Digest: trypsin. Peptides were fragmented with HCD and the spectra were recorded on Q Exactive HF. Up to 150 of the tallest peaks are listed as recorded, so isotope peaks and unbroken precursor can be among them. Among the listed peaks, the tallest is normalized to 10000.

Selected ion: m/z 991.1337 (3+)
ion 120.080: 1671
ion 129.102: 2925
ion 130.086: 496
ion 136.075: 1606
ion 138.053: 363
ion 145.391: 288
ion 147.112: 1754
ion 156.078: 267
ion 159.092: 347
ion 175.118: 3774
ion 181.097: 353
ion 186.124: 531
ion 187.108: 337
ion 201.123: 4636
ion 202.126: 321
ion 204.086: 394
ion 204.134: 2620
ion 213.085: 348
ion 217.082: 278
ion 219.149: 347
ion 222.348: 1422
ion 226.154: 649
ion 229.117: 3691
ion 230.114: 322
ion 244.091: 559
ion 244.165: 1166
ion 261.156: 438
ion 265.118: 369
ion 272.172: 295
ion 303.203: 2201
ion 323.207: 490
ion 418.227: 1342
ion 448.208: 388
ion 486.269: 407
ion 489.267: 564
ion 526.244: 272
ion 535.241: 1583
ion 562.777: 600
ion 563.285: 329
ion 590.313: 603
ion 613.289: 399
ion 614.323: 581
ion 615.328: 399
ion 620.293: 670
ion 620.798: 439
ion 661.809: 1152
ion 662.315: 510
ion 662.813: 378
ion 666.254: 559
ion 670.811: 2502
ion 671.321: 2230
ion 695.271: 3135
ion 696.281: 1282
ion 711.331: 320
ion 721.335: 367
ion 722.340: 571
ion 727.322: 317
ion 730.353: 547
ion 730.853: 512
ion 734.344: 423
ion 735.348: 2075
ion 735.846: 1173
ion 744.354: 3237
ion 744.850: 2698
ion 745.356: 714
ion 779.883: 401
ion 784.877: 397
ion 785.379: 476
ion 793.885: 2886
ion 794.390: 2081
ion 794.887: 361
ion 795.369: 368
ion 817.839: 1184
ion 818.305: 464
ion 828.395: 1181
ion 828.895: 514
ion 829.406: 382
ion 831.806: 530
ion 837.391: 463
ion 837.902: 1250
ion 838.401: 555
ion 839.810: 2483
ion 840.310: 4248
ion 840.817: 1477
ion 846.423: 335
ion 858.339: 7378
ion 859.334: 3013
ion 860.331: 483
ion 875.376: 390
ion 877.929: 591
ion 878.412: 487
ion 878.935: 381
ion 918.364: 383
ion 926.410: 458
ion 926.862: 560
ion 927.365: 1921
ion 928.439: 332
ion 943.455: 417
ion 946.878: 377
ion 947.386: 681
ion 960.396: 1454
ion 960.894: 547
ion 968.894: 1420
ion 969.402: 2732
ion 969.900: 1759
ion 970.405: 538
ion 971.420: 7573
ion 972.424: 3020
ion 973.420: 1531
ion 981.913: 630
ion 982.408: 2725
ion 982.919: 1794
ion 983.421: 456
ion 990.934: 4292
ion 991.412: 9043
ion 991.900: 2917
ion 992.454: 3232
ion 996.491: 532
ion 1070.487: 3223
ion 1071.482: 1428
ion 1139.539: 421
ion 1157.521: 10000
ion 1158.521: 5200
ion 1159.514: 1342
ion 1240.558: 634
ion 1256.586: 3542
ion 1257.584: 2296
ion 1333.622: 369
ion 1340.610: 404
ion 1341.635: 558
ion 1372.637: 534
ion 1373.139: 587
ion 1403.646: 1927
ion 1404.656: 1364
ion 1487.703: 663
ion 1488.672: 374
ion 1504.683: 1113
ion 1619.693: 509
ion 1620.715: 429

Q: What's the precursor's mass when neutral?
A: That works out to 2970.379 Da: (m/z − 1.00728) × 3.

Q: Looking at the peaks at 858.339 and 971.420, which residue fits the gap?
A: Peak-to-peak difference 113.081; matches leucine or isoleucine (L/I), residue mass 113.084.

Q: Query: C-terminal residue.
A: R (arginine).

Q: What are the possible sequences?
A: VEPPKKEGTEEQDTFVSVIYC[+57.0215]SGTDR
Reliability: 99%
Close rivals: nothing close

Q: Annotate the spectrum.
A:
1157.521: y10
971.420: y8
858.339: y7
1158.521: y10 13C
201.123: a2
840.310: y7-H2O
175.118: y1
229.117: b2
1256.586: y11
744.354: y13-NH3^2
1070.487: y9
695.271: y6
972.424: y8 13C
744.850: y13-NH3^2 13C
1257.584: y11 13C
1403.646: y12
120.080: imm(F)
136.075: imm(Y)
535.241: y5
973.420: y8 13C2
1071.482: y9 13C
1404.656: y12 13C
1159.514: y10 13C2
1504.683: y13
745.356: y13-NH3^2 13C2
620.293: y11-NH3^2
1487.703: y13-NH3
226.154: internal PK
244.091: internal QD
1341.635: b24^2
323.207: internal PPK
785.379: b14^2 13C
620.798: y11-NH3^2 13C
734.344: b13^2
784.877: b14^2
448.208: y4
187.108: internal VS
202.126: a2 13C
217.082: internal DT

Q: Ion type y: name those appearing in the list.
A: y1, y4, y5, y6, y7, y8, y9, y10, y11, y12 and y13.